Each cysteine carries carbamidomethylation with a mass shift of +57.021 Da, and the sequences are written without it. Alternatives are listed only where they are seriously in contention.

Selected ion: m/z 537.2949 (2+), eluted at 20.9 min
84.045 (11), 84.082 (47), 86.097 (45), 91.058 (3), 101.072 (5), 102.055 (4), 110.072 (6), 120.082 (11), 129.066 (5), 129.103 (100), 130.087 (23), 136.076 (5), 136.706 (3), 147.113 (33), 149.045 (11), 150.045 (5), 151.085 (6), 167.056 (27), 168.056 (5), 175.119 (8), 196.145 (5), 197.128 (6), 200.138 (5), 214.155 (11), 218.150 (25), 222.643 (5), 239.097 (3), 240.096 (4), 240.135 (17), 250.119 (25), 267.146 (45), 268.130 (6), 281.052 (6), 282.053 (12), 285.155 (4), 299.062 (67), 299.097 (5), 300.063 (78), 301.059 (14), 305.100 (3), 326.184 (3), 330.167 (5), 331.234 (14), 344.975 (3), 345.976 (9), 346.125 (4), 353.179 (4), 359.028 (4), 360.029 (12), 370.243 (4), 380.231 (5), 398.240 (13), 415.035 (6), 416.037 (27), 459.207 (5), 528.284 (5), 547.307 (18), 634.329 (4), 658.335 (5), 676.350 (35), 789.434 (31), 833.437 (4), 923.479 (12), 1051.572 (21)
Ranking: {"(fo)-QKIESELAK": "fair", "QK(fo)IESELAK": "speculative"}
Same sequence; the site is what is uncertain.
Source protein: 14-3-3 domain-containing protein (SMACR_00625, A0A8S8ZRF9) | Location: 86-94 | Protein's organism: Sordaria macrospora | Neutral mass: 1072.575 Da
Ions assigned (first sequence): {"y1": 147.11, "y2": 218.15, "y3": 331.23, "y5": 547.31, "y6": 676.35, "y7": 789.43, "b2": 285.16, "b3": 398.24, "y1-H2O": 129.10, "y1-NH3": 130.09, "y2-H2O": 200.14, "y6-H2O": 658.34, "y6-NH3^2": 330.17, "b2-H2O": 267.15, "b2-NH3": 268.13, "b3-H2O": 380.23, "a1": 129.07, "a3": 370.24, "p-H2O^2": 528.28, "int ESE": 346.13, "int IESE": 459.21, "imm. E-H2O": 84.05, "imm. K-NH3": 84.08, "imm. L/I": 86.10, "imm. Q": 101.07, "imm. E": 102.06}

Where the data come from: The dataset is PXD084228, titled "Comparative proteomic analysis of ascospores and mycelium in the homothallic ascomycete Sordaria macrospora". The sample analysed here came from Sordaria macrospora. Conditions of this sample: genotype: wild type; medium: SWG medium. Cleavage enzyme: trypsin. Tandem mass spectra were obtained on Q Exactive HF by means of HCD fragmentation.